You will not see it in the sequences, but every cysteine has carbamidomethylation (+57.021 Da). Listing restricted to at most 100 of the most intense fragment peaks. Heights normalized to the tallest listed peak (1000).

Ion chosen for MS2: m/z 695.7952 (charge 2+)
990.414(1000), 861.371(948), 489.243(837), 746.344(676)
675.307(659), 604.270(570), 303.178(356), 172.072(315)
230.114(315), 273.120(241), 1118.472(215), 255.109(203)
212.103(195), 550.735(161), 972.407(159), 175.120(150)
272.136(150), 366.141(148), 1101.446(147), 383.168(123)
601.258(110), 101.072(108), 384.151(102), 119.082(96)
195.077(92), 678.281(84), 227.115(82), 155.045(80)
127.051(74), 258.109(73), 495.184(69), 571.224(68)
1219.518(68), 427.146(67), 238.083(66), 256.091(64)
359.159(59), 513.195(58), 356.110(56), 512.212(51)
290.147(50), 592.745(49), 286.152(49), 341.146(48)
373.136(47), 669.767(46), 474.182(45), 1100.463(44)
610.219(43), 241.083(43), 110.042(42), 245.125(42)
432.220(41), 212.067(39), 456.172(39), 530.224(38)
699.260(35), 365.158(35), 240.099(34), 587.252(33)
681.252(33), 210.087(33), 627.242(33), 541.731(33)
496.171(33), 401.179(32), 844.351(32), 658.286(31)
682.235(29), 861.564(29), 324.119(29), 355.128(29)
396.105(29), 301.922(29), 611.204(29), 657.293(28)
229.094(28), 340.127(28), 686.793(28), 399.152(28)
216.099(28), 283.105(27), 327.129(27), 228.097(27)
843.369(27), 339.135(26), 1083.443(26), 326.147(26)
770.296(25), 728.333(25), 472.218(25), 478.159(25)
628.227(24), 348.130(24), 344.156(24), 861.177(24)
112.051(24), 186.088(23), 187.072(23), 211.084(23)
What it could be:
  GNTQEDAADGEQR (0.99)
Formula: C52H83N19O26
Intensity explained: 81%
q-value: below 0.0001
Measured neutral mass: 1389.576 Da
Fragment matches: 101.07 imm Q | 155.05 b2-NH3 | 172.07 b2 | 175.12 y1 | 187.07 int(DA) | 212.10 int(TQ-H2O) | 216.10 int(NT) | 230.11 int(TQ) | 240.10 int(QE-H2O) | 245.13 a3 | 255.11 b3-H2O | 256.09 b3-NH3 | 258.11 int(QE) | 273.12 b3 | 286.15 y2-NH3 | 303.18 y2 | 326.15 int(NTQ-H2O) | 341.15 int(TQE-H2O) | 344.16 int(NTQ) | 355.13 int(QED-H2O) | 359.16 int(TQE) | 365.16 y7-NH3^2+ | 373.14 int(QED) | 383.17 b4-H2O | 384.15 b4-NH3 | 401.18 b4 | 432.22 y3 | 472.22 y4-NH3 | 474.18 int(TQED) | 489.24 y4 | 512.21 b5-H2O | 513.20 b5-NH3 | 530.22 b5 | 550.74 y10-H2O^2+ | 601.26 y11-H2O^2+ | 604.27 y5 | 627.24 b6-H2O | 628.23 b6-NH3 | 657.29 y6-H2O | 658.29 y6-NH3 | 675.31 y6 | 686.79 p-H2O^2+ | 699.26 b7-NH3 | 728.33 y7-H2O | 746.34 y7 | 770.30 b8-NH3 | 843.37 y8-H2O | 844.35 y8-NH3 | 861.37 y8 | 972.41 y9-H2O | 990.41 y9 | 1100.46 y10-H2O | 1101.45 y10-NH3 | 1118.47 y10 | 1219.52 y11

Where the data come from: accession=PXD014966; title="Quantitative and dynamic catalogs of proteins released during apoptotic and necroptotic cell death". organism=Homo sapiens. Sample details: time: 7 h; method: label-free. Enzyme used for proteolysis: trypsin. The spectra were recorded with HCD fragmentation.